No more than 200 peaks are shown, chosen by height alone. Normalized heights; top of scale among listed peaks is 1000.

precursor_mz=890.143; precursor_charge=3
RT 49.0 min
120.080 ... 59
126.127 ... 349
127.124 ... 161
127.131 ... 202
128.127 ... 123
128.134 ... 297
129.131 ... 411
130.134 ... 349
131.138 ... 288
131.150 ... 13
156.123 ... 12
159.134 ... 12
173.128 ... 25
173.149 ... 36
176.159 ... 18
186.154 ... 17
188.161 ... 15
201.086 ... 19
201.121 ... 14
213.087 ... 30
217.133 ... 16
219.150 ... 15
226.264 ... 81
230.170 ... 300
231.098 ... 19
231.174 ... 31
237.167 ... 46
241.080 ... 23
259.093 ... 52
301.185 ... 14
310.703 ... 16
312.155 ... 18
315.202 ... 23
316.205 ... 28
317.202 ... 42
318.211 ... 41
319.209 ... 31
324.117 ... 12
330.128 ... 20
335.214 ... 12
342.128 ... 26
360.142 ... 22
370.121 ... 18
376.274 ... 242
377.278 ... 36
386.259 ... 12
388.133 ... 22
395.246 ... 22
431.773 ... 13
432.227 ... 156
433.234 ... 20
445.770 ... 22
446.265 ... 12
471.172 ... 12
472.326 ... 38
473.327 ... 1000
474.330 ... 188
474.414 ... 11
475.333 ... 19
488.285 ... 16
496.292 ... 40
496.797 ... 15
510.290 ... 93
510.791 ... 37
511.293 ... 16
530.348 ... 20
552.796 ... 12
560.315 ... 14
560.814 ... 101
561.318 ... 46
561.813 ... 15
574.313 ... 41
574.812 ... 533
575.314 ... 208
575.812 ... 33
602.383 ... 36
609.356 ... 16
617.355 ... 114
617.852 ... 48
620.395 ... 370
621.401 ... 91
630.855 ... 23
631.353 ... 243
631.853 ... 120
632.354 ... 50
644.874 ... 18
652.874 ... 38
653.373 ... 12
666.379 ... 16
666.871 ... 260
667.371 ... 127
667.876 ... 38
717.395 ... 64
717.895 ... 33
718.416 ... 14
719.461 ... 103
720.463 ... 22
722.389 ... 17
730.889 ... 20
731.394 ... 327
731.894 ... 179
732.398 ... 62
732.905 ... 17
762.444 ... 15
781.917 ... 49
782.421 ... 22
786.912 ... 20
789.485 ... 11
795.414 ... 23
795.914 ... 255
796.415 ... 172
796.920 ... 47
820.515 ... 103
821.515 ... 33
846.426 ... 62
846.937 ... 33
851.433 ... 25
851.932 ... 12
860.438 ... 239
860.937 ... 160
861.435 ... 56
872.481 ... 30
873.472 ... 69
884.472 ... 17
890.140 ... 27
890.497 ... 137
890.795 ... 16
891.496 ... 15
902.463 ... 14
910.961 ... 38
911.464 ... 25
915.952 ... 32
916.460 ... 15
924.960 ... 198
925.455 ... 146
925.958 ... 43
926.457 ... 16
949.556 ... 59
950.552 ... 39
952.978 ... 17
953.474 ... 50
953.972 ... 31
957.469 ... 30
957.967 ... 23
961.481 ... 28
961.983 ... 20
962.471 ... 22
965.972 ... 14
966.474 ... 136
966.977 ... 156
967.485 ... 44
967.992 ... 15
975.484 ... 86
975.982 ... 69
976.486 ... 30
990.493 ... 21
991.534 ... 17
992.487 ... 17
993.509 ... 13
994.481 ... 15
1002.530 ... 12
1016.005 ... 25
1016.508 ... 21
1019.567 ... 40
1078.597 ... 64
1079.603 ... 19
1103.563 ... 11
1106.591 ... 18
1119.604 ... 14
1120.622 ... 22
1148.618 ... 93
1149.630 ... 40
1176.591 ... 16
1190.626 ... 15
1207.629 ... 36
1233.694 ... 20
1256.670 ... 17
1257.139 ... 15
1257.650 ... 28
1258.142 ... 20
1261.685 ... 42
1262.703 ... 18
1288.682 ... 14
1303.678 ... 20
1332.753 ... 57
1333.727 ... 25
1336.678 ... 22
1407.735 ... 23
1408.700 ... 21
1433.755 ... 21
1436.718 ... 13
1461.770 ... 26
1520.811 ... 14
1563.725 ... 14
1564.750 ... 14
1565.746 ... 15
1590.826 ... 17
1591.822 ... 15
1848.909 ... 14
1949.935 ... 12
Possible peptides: {"(tmt)-SDK(tmt)TEEIAEEEETVFPK(tmt)": "firm"}
Mods: a TMT 6/10/11-plex tag on the N-terminus, a TMT 6/10/11-plex tag on K3 and a TMT 6/10/11-plex tag on K17; Theoretical neutral mass: 2667.4099 Da; Matched intensity: 81%; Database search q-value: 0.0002; From protein: Nucleolar RNA helicase 2 (DDX21, Q9NR30); Residues: 38-54; Neutral mass: 2667.407 Da
Ion assignments:
mz,ion
120.080,imm(F)
126.127,reporter ion
127.124,reporter ion
127.131,reporter ion
128.127,reporter ion
128.134,reporter ion
129.131,reporter ion
130.134,reporter ion
131.138,reporter ion
131.150,reporter ion
173.128,int(TV-28)
201.086,int(AE)
201.121,int(TV)
213.087,int(TE-18)
230.170,cleaved tag
231.098,int(TE)
231.174,cleaved tag+i
237.167,y(2)^2
241.080,int(EE-18)
259.093,int(EE)
310.703,y(3)^2
317.202,b(1)
330.128,int(AEE)
342.128,int(TEE-18)
360.142,int(TEE)
370.121,int(EEE-18)
376.274,y(1)
377.278,y(1)+i
388.133,int(EEE)
395.246,b(3)^2
432.227,b(2)
433.234,b(2)+i
445.770,b(4)^2
473.327,y(2)
474.330,y(2)+i
475.333,y(2)+2i
510.290,b(5)^2
510.791,b(5)^2+i
511.293,b(5)^2+2i
574.812,b(6)^2
575.314,b(6)^2+i
575.812,b(6)^2+2i
602.383,y(3)-18
620.395,y(3)
621.401,y(3)+i
631.353,b(7)^2
631.853,b(7)^2+i
632.354,b(7)^2+2i
666.871,b(8)^2
667.371,b(8)^2+i
667.876,b(8)^2+2i
717.395,int(K(tmt)TEE)
719.461,y(4)
720.463,y(4)+i
722.389,b(9)-18^2
731.394,b(9)^2
731.894,b(9)^2+i
732.398,b(9)^2+2i
732.905,b(9)^2+3i
786.912,b(10)-18^2
789.485,b(3)
795.914,b(10)^2
796.415,b(10)^2+i
796.920,b(10)^2+2i
820.515,y(5)
821.515,y(5)+i
851.433,b(11)-18^2
851.932,b(11)-18^2+i
860.438,b(11)^2
860.937,b(11)^2+i
861.435,b(11)^2+2i
884.472,precursor-17^3
890.140,precursor^3
915.952,b(12)-18^2
916.460,b(12)-18^2+i
924.960,b(12)^2
925.455,b(12)^2+i
925.958,b(12)^2+2i
926.457,b(12)^2+3i
949.556,y(6)
950.552,y(6)+i
966.474,b(13)-18^2
966.977,b(13)-18^2+i
967.485,b(13)-18^2+2i
967.992,b(13)-18^2+3i
975.484,b(13)^2
975.982,b(13)^2+i
976.486,b(13)^2+2i
1016.005,b(14)-18^2
1016.508,b(14)-18^2+i
1019.567,b(5)
1078.597,y(7)
1079.603,y(7)+i
1120.622,a(6)
1148.618,b(6)
1149.630,b(6)+i
1190.626,y(8)-17
1207.629,y(8)
1261.685,b(7)
1332.753,b(8)
1336.678,y(9)
1461.770,b(9)
1520.811,y(11)
1590.826,b(10)
1591.822,b(10)+i
1848.909,b(12)
1949.935,b(13)

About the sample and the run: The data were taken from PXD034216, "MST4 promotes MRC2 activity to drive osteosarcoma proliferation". This one is from Homo sapiens. Recorded for this sample: strain: SaOS-2; material: osteosarcoma cells; tmt mix: MST4 overexpression and empty vector control, three replicates each. The digesting enzyme was trypsin. Tandem mass spectra were obtained on Orbitrap Fusion by means of HCD fragmentation.